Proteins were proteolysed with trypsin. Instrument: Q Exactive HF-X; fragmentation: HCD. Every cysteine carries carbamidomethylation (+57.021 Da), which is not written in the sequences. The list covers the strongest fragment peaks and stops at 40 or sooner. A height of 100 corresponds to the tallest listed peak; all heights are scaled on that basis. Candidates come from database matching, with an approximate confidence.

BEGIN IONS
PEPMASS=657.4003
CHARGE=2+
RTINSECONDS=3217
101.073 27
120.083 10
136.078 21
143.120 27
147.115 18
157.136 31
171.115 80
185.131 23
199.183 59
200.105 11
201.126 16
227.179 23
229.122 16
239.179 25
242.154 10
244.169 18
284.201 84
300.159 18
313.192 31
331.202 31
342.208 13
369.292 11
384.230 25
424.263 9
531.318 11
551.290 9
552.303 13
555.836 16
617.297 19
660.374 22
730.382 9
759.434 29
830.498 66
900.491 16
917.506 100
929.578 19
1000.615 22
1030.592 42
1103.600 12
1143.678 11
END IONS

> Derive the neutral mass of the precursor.
1312.786 Da, which is the difference m/z − 1.00728 multiplied by 2.

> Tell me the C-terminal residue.
Lysine (K).

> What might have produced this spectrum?
VALLSAVETVSPK [99%]

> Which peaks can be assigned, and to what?
a2 at 143.120; y1 at 147.115; internal AL-28 at 157.136; b2 at 171.115; internal AL at 185.131; internal LL-28 at 199.183; internal LS at 201.126; internal LL at 227.179; internal VE at 229.122; y2 at 244.169; b3 at 284.201; internal AVE at 300.159; y3-18 at 313.192; y3 at 331.202; y5 at 531.318; y7 at 759.434; y9 at 917.506; y10 at 1030.592; y11 at 1143.678

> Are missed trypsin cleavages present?
No.